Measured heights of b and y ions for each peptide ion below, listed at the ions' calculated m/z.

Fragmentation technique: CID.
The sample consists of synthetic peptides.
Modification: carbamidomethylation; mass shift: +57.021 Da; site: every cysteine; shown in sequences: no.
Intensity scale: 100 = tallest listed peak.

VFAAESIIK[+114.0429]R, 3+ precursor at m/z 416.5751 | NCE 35
• 859.500:1 y6
• 730.457:4 y5
• 718.377:5 b7
• 643.425:2 y4
• 605.293:16 b6
• 574.825:37 y9^2
• 530.341:32 y3
• 518.261:3 b5
• 501.291:100 y8^2
• 465.772:12 y7^2
• 430.253:9 y6^2
• 389.218:5 b4
• 365.732:4 y5^2
• 322.216:5 y4^2
• 318.181:3 b3
• 265.674:12 y3^2
• 247.144:22 b2
• 209.132:1 y2^2
• 175.119:12 y1

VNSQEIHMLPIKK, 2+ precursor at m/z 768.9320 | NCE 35
• 1390.751:12 b12
• 1323.745:7 y11
• 1262.656:38 b11
• 1236.713:4 y10
• 1149.572:4 b10
• 1108.655:12 y9
• 1052.519:100 b9
• 979.612:25 y8
• 939.435:29 b8
• 866.528:46 y7
• 808.395:15 b7
• 729.469:33 y6
• 719.398:24 y12^2
• 695.879:12 b12^2
• 671.336:4 b6
• 662.376:33 y11^2
• 631.832:4 b11^2
• 618.860:11 y10^2
• 598.429:28 y5
• 575.290:10 b10^2
• 558.252:7 b5
• 554.831:7 y9^2
• 526.763:6 b9^2
• 490.310:4 y8^2
• 485.345:67 y4
• 470.221:4 b8^2
• 433.768:1 y7^2
• 429.209:3 b4
• 404.701:3 b7^2
• 388.292:6 y3
• 301.151:4 b3
• 275.208:8 y2

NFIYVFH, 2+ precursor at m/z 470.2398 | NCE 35
• 784.403:6 b6
• 678.361:100 y5
• 637.334:3 b5
• 565.277:78 y4
• 538.266:4 b4
• 413.218:6 y6^2
• 402.214:8 y3
• 375.203:53 b3
• 339.684:4 y5^2
• 303.145:5 y2
• 262.119:43 b2
• 156.077:12 y1

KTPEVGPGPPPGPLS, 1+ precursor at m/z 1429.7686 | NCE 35
• 1324.726:100 b14
• 1301.674:17 y14
• 1211.642:5 b13
• 1200.626:95 y13
• 1114.589:21 b12
• 1103.573:2 y12
• 1057.568:3 b11
• 974.531:25 y11
• 960.515:9 b10
• 875.462:72 y10
• 863.462:11 b9
• 818.441:62 y9
• 766.409:6 b8
• 721.388:11 y8
• 664.366:93 y7
• 567.314:43 y6
• 470.261:7 y5

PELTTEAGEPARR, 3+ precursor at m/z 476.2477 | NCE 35
• 799.383:3 b8
• 685.374:3 y6
• 671.325:3 b6
• 665.341:70 y12^2
• 628.353:8 y5
• 626.812:8 b12^2
• 600.820:100 y11^2
• 544.278:48 y10^2
• 542.282:3 b5
• 499.310:7 y4
• 493.754:15 y9^2
• 443.230:12 y8^2
• 441.234:10 b4
• 402.257:4 y3
• 378.709:26 y7^2
• 343.191:5 y6^2
• 340.187:9 b3
• 331.220:2 y2
• 314.680:6 y5^2
• 250.159:5 y4^2
• 227.103:21 b2
• 201.632:2 y3^2
• 175.119:4 y1

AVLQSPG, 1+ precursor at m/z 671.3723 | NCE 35
• 596.340:3 b6
• 501.267:7 y5
• 499.287:100 b5
• 412.255:10 b4
• 388.183:6 y4
• 284.197:3 b3
• 260.124:2 y3

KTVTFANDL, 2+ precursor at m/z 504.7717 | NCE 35
• 880.441:2 y8
• 877.441:90 b8
• 779.393:10 y7
• 762.414:54 b7
• 680.325:61 y6
• 648.372:85 b6
• 579.277:45 y5
• 577.334:100 b5
• 439.224:70 b8^2
• 432.209:56 y4
• 430.266:70 b4
• 381.711:3 b7^2
• 361.172:33 y3
• 329.218:48 b3
• 324.689:3 b6^2
• 247.129:32 y2
• 230.150:23 b2

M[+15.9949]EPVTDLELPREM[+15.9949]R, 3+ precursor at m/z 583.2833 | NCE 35
• 800.904:1 y13^2
• 736.382:100 y12^2
• 713.848:1 b12^2
• 704.351:3 y5
• 689.281:1 b6
• 687.856:3 y11^2
• 638.322:5 y10^2
• 574.254:2 b5
• 530.284:7 y8^2
• 409.221:2 y6^2
• 322.154:1 y2
• 277.085:6 b2

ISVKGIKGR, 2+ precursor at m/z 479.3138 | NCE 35
• 844.536:2 y8
• 783.509:3 b8
• 757.504:9 y7
• 726.487:2 b7
• 658.436:27 y6
• 598.392:6 b6
• 530.341:100 y5
• 485.308:2 b5
• 473.319:27 y4
• 428.287:6 b4
• 422.772:63 y8^2
• 392.258:2 b8^2
• 379.256:41 y7^2
• 363.747:4 b7^2
• 360.235:11 y3
• 329.722:17 y6^2
• 300.192:2 b3
• 265.674:2 y5^2
• 237.163:3 y4^2
• 232.140:6 y2
• 201.123:6 b2
• 175.119:8 y1

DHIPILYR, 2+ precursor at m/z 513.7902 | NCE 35
• 774.487:15 y6
• 661.403:100 y5
• 456.277:5 y7^2
• 451.266:1 y3
• 366.177:60 b3
• 338.182:2 y2
• 253.093:40 b2
• 175.119:2 y1

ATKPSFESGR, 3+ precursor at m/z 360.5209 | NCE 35
• 632.340:7 b6
• 504.759:33 y9^2
• 485.272:3 b5
• 454.235:100 y8^2
• 448.215:30 y4
• 424.711:7 b8^2
• 390.188:13 y7^2
• 381.195:43 b7^2
• 319.172:53 y3
• 316.674:13 b6^2
• 298.145:3 y5^2
• 232.140:10 y2
• 224.611:3 y4^2
• 173.092:20 b2

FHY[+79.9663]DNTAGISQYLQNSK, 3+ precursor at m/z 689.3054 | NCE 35
• 1314.515:1 b11
• 1186.456:4 b10
• 1137.590:12 y10
• 1099.424:41 b9
• 1080.568:3 y9
• 986.340:32 b8
• 967.484:82 y8
• 960.402:51 b16^2
• 959.920:5 y16^2
• 929.319:25 b7
• 916.886:54 b15^2
• 891.391:8 y15^2
• 880.452:35 y7
• 859.864:100 b14^2
• 858.282:13 b6
• 795.835:65 b13^2
• 769.876:3 y14^2
• 757.234:4 b5
• 752.394:80 y6
• 739.293:95 b12^2
• 712.362:5 y13^2
• 657.761:34 b11^2
• 655.341:10 y12^2
• 643.191:14 b4
• 604.817:49 y11^2
• 593.732:20 b10^2
• 589.330:89 y5
• 569.299:38 y10^2
• 550.216:32 b9^2
• 540.788:9 y9^2
• 528.164:7 b3
• 493.674:14 b8^2
• 484.246:48 y8^2
• 476.246:66 y4
• 465.163:6 b7^2
• 440.730:8 y7^2
• 429.645:7 b6^2
• 379.121:4 b5^2
• 376.701:4 y6^2
• 348.188:33 y3
• 285.135:3 b2
• 234.145:11 y2

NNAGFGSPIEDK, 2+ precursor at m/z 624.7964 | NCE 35
• 1102.480:4 b11
• 1020.500:49 y10
• 987.453:7 b10
• 949.463:96 y9
• 892.441:32 y8
• 858.410:6 b9
• 745.326:100 b8
• 688.351:20 y6
• 648.274:5 b7
• 601.319:30 y5
• 567.775:6 y11^2
• 561.242:4 b6
• 510.753:7 y10^2
• 504.220:23 b5
• 391.182:8 y3
• 373.190:6 y7^2
• 357.152:9 b4
• 300.130:28 b3
• 262.140:7 y2
• 229.093:23 b2